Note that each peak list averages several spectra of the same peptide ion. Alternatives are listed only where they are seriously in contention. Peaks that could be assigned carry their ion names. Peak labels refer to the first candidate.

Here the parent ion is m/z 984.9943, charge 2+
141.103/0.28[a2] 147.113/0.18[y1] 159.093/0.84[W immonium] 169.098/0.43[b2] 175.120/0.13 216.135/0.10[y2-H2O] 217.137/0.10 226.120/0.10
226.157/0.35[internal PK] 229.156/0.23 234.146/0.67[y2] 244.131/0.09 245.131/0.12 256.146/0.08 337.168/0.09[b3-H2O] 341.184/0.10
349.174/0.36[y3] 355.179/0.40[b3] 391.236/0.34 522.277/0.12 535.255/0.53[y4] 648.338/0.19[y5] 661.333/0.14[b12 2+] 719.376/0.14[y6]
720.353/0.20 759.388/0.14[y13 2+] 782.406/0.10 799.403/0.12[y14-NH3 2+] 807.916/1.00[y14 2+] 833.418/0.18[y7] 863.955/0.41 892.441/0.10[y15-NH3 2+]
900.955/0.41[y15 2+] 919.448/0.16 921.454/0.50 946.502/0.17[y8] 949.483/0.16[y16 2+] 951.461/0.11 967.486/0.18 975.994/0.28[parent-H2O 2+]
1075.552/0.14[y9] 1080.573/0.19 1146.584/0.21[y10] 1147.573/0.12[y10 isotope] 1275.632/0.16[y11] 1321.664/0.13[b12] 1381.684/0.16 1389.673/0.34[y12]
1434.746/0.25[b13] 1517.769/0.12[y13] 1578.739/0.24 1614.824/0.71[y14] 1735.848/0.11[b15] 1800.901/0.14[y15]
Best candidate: APWPKNEAELNALWDSK
Match confidence: 0.99
Alternatives: none
Mods: none
Calculated mass: 1967.9741 Da
Share of listed intensity explained: 73%
Backbone bonds with an ion: 16 of 16
Protein match: Tail-specific protease (prc, P23865)
Order not shown by the fragments: none

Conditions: The sample was obtained from Escherichia coli. The method of fragmentation was HCD.